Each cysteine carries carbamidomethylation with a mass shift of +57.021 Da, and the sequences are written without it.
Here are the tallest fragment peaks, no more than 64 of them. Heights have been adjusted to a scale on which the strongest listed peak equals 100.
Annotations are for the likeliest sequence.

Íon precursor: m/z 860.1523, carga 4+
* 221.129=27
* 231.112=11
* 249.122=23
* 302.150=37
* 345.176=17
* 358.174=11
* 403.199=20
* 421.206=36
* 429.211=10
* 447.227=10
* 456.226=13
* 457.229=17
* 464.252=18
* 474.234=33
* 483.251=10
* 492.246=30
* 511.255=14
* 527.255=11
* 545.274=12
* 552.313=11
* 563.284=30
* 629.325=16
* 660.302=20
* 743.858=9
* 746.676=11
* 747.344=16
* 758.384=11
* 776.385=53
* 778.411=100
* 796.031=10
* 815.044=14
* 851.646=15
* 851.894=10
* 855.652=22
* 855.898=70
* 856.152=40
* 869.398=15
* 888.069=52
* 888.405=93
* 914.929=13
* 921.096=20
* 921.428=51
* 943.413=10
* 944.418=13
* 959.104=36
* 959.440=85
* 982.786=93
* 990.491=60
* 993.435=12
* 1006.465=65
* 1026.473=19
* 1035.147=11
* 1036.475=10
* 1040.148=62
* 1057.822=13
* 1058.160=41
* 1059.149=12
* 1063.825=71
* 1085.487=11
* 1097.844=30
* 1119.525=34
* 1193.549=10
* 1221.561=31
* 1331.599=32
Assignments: 552.31 = y4, 778.41 = y6 +PE, 447.23 = y7++ +D, 990.49 = y8 +P, 1119.53 = y9 +E, 1026.47 = y18++, 746.68 = y19+++ +W, 1221.56 = y21++ +GF, 1331.60 = y23++ +GY, 888.07 = y23+++, 921.10 = y24+++ +V, 959.10 = y25+++ +N, 982.79 = y26+++ +A, 1006.47 = y27+++ +A, 1040.15 = y28+++ +T, 1063.83 = y29+++ +A, 249.12 = b2 +FT, 421.21 = b4 +AT, 492.25 = b5 +A, 563.28 = b6 +A, 776.39 = b8 +NV, 231.11 = b2-H2O, 302.15 = b3-H2O, 403.20 = b4-H2O, 474.23 = b5-H2O, 545.27 = b6-H2O, 660.30 = b7-NH3, 758.38 = b8-H2O, 1036.48 = b11-NH3, 221.13 = a2, 464.25 = a5, 855.65 = precursor-H2O++++, 855.90 = precursor-NH3++++, 345.18 = int(TATA), 358.17 = int(TAAN), 856.15 = precursor-NH3++++ isotope, 888.41 = y23+++ isotope, 921.43 = y24+++ isotope, 959.44 = y25+++ isotope
Peptide: FTATAANVGYGFWSHDLGGHTQEPDPELYTR
Confidence: 0.99
Modifications: none
Molecular formula: C155H217N41O49
Theoretical neutral mass: 3436.5749 Da
Precursor mass error: +1.5 ppm
Bonds covered: 15 of 30
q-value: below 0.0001
Order not shown by the fragments: F1-T2, G9-Y10, G11-F12, S14-Q22, P26-E27, L28-R31

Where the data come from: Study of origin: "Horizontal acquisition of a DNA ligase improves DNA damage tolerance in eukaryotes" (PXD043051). The sample under study is from Adineta vaga. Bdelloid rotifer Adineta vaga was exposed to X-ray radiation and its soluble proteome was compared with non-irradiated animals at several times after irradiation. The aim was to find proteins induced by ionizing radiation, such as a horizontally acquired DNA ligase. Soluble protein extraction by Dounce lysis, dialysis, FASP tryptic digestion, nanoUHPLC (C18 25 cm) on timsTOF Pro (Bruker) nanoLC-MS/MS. Sample details: material: whole animal soluble protein extract. The protease here was trypsin. For these measurements the instrument was timsTOF Pro.